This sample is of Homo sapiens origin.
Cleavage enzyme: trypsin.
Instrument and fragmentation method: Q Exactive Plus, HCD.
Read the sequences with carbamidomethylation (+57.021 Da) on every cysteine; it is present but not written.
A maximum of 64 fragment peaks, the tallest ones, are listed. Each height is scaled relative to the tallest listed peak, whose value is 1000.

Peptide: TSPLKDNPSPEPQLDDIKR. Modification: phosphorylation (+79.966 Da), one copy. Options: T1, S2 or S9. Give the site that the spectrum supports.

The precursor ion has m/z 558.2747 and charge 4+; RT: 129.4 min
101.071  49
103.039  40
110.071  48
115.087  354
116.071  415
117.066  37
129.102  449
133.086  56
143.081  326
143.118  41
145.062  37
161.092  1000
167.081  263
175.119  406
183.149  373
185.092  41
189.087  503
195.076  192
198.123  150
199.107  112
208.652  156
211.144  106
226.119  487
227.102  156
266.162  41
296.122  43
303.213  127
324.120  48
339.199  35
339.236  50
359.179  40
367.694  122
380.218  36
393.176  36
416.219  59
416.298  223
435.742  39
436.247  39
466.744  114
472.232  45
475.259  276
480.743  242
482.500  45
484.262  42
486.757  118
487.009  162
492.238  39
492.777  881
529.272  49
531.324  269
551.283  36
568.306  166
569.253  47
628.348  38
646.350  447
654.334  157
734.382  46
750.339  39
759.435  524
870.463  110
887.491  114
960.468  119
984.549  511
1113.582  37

The modification lies on S9, hence TSPLKDNPS(ph)PEPQLDDIKR. A fit to b2 at 189.087 and y12^3 at 492.238 is obtained with S9 and not with S2. Placement on S9 fits b2 at 189.087 and y12^3 at 492.238; placement on T1 does not.

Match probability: 0.95
Annotation: 161.092 is a2; 492.777 is y8^2; 759.435 is y6; 984.549 is y8; 189.087 is b2; 226.119 is int. PQ; 646.350 is y5; 175.119 is y1; 183.149 is int. PL-CO; 531.324 is y4; 167.081 is int. SP-H2O; 416.298 is y3; 568.306 is int. PLKDN; 208.652 is y3^2; 227.102 is int. PE; 198.123 is int. PQ-CO; 303.213 is y2; 887.491 is y7; 199.107 is int. PE-CO; 870.463 is y7-NH3; 211.144 is int. PL; 339.236 is int. PLK; 101.071 is immonium Q; 569.253 is int. PQLDD; 484.262 is y8-NH3^2; 185.092 is int. SP; 266.162 is y4^2; 492.238 is y12^3; 1113.582 is y9; 380.218 is y6^2; 339.199 is int. PQL